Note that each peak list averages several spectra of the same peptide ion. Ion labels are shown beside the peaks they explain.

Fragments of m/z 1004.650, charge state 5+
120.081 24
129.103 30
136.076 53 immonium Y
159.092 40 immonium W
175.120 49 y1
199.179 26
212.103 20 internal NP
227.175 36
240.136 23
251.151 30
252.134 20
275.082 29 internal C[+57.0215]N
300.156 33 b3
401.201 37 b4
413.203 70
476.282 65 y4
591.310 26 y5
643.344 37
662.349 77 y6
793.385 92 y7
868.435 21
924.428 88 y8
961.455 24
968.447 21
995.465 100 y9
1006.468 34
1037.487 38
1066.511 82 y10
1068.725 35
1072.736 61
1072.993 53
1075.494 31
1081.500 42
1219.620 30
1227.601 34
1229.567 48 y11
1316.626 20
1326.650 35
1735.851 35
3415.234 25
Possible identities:
- ADLTGC[+57.0215]NPGWGC[+57.0215]EGAINHQLAAYELTHTVTHN[+0.9840]QGN[+0.9840]YAAMMADTISR [0.15]
- ADLTGC[+57.0215]NPGWGC[+57.0215]EGAIN[+0.9840]HQLAAYELTHTVTHNQGN[+0.9840]YAAMMADTISR [0.15]
- ADLTGC[+57.0215]NPGWGC[+57.0215]EGAIN[+0.9840]HQLAAYELTHTVTHN[+0.9840]QGNYAAMMADTISR [0.15]
- ADLTGC[+57.0215]N[+0.9840]PGWGC[+57.0215]EGAINHQLAAYELTHTVTHNQGN[+0.9840]YAAMMADTISR [0.15]
The doubt is over which residue is modified.

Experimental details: The material is from Escherichia coli. Method used for fragmentation: HCD.